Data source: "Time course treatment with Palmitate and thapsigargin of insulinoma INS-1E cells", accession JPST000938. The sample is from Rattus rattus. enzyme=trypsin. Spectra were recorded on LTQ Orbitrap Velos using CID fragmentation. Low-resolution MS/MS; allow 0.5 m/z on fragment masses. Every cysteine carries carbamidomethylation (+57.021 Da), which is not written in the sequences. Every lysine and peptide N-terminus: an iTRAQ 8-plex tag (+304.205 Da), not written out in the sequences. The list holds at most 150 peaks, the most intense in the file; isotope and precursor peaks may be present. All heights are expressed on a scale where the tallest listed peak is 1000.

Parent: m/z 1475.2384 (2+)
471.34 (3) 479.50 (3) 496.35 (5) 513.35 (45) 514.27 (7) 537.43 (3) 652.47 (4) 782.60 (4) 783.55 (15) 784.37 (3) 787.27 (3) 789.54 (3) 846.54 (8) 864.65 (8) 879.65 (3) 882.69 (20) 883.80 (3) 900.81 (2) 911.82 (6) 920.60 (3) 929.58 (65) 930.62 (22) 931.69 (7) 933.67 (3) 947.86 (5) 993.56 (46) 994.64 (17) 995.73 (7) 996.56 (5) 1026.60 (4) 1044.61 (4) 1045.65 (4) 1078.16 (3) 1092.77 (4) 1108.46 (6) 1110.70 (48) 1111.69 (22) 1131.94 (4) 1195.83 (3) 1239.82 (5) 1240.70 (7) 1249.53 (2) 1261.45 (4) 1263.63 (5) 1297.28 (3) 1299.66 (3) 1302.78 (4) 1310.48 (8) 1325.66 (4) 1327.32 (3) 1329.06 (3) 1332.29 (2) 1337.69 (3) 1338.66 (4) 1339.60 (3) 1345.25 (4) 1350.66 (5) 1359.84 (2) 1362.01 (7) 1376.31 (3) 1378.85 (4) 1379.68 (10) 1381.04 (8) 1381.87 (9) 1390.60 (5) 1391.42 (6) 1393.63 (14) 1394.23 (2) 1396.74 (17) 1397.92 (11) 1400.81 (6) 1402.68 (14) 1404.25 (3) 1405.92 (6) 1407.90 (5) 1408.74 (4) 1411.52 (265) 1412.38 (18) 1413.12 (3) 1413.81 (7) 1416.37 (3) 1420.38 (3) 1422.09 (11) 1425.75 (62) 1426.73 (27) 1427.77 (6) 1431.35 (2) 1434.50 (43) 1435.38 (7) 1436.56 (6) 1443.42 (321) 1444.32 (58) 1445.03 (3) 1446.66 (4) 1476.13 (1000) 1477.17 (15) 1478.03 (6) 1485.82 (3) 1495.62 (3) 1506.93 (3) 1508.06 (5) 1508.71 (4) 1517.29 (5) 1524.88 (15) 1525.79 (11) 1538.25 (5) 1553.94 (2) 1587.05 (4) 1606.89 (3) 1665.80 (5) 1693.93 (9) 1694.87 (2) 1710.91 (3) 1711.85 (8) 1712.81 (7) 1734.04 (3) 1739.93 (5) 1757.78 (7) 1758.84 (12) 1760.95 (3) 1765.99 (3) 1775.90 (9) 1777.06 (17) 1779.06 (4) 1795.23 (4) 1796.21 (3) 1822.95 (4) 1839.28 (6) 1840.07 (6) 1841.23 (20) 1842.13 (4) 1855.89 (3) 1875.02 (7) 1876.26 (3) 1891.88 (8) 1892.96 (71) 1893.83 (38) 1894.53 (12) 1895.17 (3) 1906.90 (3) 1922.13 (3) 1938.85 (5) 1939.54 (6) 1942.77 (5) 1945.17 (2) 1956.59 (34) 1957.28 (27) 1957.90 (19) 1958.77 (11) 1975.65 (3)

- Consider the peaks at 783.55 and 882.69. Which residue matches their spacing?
  Gap of 99.14 observed, consistent with residue mass 99.07 for valine (V).

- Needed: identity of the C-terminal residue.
  The residue is arginine (R).

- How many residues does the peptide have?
  It has 22 residues.

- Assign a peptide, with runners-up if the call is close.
  TTYLVLDEADRM[Oxidation]LDM[Oxidation]GFEPQIR
Estimated confidence: 99%

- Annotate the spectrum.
  y4 513.35, y4+i 514.27, b4 783.55, b4+i 784.37, y7 846.54, b5-H2O 864.65, b5 882.69, b5+i 883.80, y8 993.56, y8+i 994.64, b7 1110.70, b7+i 1111.69, b10 1425.75, b10+i 1426.73, y12 1524.88, y12+i 1525.79, y14-NH3 1693.93, y14-NH3+i 1694.87, b12-NH3 1711.85, b12-NH3+i 1712.81, b14 1957.28

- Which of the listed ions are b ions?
  b4, b5, b7, b10 and b14.

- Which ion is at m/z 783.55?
  What appears at m/z 783.55 is b4, namely the first 4 residues (TTYL), charge 1+.

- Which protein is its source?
  Probable ATP-dependent RNA helicase DDX5 (Ddx5, A0A8I6G4Y3, Rattus norvegicus), residues 244 to 265.